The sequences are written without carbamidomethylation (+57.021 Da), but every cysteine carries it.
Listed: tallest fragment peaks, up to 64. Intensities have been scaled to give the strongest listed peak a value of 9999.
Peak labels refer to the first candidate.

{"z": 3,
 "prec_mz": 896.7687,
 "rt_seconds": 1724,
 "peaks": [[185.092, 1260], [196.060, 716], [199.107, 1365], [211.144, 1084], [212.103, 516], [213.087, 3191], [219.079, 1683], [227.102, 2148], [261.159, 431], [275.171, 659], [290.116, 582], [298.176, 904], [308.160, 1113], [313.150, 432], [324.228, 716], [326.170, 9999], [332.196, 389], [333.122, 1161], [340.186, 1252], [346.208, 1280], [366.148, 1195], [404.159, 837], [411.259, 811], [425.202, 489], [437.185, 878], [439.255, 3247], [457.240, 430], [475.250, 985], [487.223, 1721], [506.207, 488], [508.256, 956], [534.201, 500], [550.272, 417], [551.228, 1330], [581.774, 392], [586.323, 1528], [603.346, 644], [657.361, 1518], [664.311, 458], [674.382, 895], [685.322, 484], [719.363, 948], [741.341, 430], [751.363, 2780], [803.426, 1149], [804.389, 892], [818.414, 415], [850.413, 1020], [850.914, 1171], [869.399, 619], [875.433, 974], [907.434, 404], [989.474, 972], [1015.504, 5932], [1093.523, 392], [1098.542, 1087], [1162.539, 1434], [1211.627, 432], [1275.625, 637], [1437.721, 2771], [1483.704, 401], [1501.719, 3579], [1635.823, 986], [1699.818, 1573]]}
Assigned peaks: 275.171 (y3 +GAK) | 346.208 (y4 +A) | 475.250 (y5 +E) | 603.346 (y6 +K) | 674.382 (y7 +A) | 803.426 (y8 +E) | 1015.504 (y10 +PD) | 508.256 (y10^2+) | 1162.539 (y11 +M[+15.9949]) | 581.774 (y11^2+) | 1275.625 (y12 +I) | 1501.719 (y14 +PE) | 751.363 (y14^2+) | 1699.818 (y16 +PT) | 850.413 (y16^2+) | 907.434 (y17^2+ +N) | 213.087 (b2 +DP) | 326.170 (b3 +I) | 439.255 (b4 +I) | 586.323 (b5 +F) | 657.361 (b6 +A) | 804.389 (b7 +M[+15.9949]) | 875.433 (b8 +A) | 989.474 (b9 +N) | 457.240 (y5-H2O) | 1098.542 (y11-CH4SO) | 1211.627 (y12-CH4SO) | 1437.721 (y14-CH4SO) | 1483.704 (y14-H2O) | 719.363 (y14-CH4SO^2+) | 1635.823 (y16-CH4SO) | 818.414 (y16-CH4SO^2+) | 308.160 (b3-H2O) | 185.092 (a2) | 298.176 (a3) | 411.259 (a4) | 199.107 (internal PT) | 211.144 (internal PI) | 212.103 (internal NP) | 219.079 (internal AM[+15.9949]) | 227.102 (internal PE) | 261.159 (internal IF) | 290.116 (internal AM[+15.9949]A) | 313.150 (internal NPT) | 324.228 (internal PII) | 332.196 (internal IFA) | 333.122 (internal M[+15.9949]AN) | 340.186 (internal PEI) | 366.148 (internal FAM[+15.9949]) | 404.159 (internal AM[+15.9949]AN) | 425.202 (internal PTPE) | 437.185 (internal FAM[+15.9949]A) | 487.223 (internal PEIM[+15.9949]) | 685.322 (internal PTPEIM[+15.9949]) | 850.914 (y16^2+ M+1)
Top candidate: DPIIFAM[+15.9949]ANPTPEIM[+15.9949]PDEAKEAGAK
Conf.: 99%
PTMs: oxidation on M7 and oxidation on M15 | Elemental formula: C117H186N28O40S2 | Explained intensity: 93% | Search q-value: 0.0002 | Protein match: Malic protein NAD-binding protein (Cthe_0344, A3DCA3) | Observed mass: 2687.284 Da | Order taken from the database: D1-P2, P10-T11, P12-E13, P16-D17, G23-K25

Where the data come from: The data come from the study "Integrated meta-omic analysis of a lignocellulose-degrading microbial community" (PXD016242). Sample conditions: organism: SEM1b microbial consortium (Ruminiclostridium thermocellum, Coprothermobacter proteolyticus, Methanothermobacter thermautotrophicus and others); material: cells from culture; medium: spruce cellulose medium; time: 13 h. Protease used: trypsin. Precursors were fragmented using HCD; instrument: Q Exactive.